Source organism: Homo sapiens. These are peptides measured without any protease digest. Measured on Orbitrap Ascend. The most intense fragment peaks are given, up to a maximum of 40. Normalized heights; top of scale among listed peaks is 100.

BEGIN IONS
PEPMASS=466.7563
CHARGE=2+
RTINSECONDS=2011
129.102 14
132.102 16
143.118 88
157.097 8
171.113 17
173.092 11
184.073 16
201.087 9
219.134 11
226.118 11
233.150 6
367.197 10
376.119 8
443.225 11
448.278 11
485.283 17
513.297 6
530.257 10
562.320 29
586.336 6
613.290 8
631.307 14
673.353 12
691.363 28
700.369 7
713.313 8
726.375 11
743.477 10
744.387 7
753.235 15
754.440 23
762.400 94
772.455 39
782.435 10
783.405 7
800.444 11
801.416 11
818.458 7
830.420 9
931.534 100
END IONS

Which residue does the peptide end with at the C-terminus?
Leucine or isoleucine (L/I).

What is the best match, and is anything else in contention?
GLAENKSTL (prob. 99%)

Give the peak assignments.
762.400: y7
143.118: a2
562.320: y5
691.363: y6
171.113: b2
132.102: y1
673.353: y6-H2O
448.278: y4
443.225: int. AENK
173.092: int. AE-CO
801.416: b8
201.087: int. AE
744.387: y7-H2O
700.369: b7
783.405: b8-H2O
233.150: y2

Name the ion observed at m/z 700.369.
The peak at m/z 700.369 is assigned to b7, which represents the first 7 residues (GLAENKS), charge 1+.

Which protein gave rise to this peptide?
HEAT repeat-containing protein 5B (HEATR5B, Q9P2D3), residues 836 to 844.

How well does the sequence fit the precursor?
Against the calculated m/z of 466.7560, the error is +0.6 ppm.